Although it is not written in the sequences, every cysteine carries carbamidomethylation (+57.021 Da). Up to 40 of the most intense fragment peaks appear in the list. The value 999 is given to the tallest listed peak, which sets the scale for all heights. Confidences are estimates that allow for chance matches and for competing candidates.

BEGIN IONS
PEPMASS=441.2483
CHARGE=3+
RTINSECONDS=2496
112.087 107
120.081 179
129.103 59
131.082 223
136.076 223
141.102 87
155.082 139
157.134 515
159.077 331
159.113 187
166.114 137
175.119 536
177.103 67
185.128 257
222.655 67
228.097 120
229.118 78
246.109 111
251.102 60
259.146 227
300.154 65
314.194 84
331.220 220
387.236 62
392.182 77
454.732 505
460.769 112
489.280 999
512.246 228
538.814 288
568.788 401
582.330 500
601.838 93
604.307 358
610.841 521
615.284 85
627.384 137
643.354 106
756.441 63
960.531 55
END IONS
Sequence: TGSVGFLSELRR (90%)
Modified residues: none
Formula: C57H96N18O18
Calculated monoisotopic mass: 1320.7150 Da
Precursor error: +6.1 ppm
Backbone bonds with an ion: 9 of 11
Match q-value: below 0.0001
Protein: AAA+ ATPase domain-containing protein (FRAAL0246, Q0RU21)
Protein positions: 921-932
Organism: Frankia alni
Neutral mass: 1320.723 Da
Order not fixed by the main ion series: L7-E9
Fragment annotation: y8++ = 489.280; y1 = 175.119; y11++ = 610.841; y10++ = 582.330; b2 = 159.077; y9++ = 538.814; a2 = 131.082; y2 = 331.220; imm. F = 120.081; y2++ = 166.114; b3-H2O = 228.097; y7++ = 460.769; b3 = 246.109; imm. R-NH3 = 112.087; y5-NH3 = 643.354; y11-H2O++ = 601.838; y2-NH3 = 314.194; y3++ = 222.655; y6-NH3 = 756.441; y6++ = 387.236; y8-NH3 = 960.531

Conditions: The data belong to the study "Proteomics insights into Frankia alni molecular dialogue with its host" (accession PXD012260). Organism: Frankia alni ACN14a. Conditions of this sample: strain: ACN14a. enzyme=trypsin. Data acquired on Q Exactive.